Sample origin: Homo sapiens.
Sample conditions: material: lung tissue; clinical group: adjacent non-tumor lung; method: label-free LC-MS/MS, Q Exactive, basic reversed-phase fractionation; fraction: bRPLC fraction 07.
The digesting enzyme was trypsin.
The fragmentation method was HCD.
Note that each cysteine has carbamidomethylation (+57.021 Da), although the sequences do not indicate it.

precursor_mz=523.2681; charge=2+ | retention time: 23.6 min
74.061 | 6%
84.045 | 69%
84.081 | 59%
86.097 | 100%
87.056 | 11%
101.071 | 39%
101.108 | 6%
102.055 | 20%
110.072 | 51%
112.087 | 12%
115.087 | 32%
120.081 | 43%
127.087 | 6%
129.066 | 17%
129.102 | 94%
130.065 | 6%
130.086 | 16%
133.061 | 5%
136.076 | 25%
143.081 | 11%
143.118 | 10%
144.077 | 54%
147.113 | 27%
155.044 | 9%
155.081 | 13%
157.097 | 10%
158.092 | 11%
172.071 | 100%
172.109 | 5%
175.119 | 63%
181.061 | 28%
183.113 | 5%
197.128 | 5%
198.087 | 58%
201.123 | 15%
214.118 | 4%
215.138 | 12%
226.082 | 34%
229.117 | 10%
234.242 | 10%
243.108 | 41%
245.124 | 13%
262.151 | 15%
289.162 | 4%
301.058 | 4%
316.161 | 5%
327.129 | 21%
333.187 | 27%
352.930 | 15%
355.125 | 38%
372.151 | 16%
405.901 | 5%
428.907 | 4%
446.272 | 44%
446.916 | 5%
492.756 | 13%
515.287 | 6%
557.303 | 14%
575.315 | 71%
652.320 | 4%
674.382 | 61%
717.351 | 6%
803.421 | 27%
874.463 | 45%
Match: [Carbamyl]-QAEVELASR
Probability: 99%
Modifications: carbamylation on the N-terminus
Chemical formula: C42H72N14O17
Monoisotopic mass: 1044.5200 Da
Explained intensity: 58%
Backbone bonds with an ion: 8 of 8
Protein match: Plectin (PLEC, Q15149)
Location: 1649-1657
Species: Homo sapiens
Observed mass: 1044.522 Da
Peak labels:
m/z 175.12: y1
m/z 262.15: y2
m/z 333.19: y3
m/z 446.27: y4
m/z 575.32: y5
m/z 674.38: y6
m/z 803.42: y7
m/z 874.46: y8
m/z 172.07: b1
m/z 243.11: b2
m/z 372.15: b3
m/z 158.09: y1-NH3
m/z 245.12: y2-NH3
m/z 316.16: y3-NH3
m/z 557.30: y5-H2O
m/z 226.08: b2-NH3
m/z 355.13: b3-NH3
m/z 144.08: a1
m/z 201.12: internal EV-CO
m/z 229.12: internal EV
m/z 84.05: imm E-H2O
m/z 86.10: imm L/I
m/z 101.07: imm Q
m/z 102.06: imm E
m/z 112.09: imm R-NH3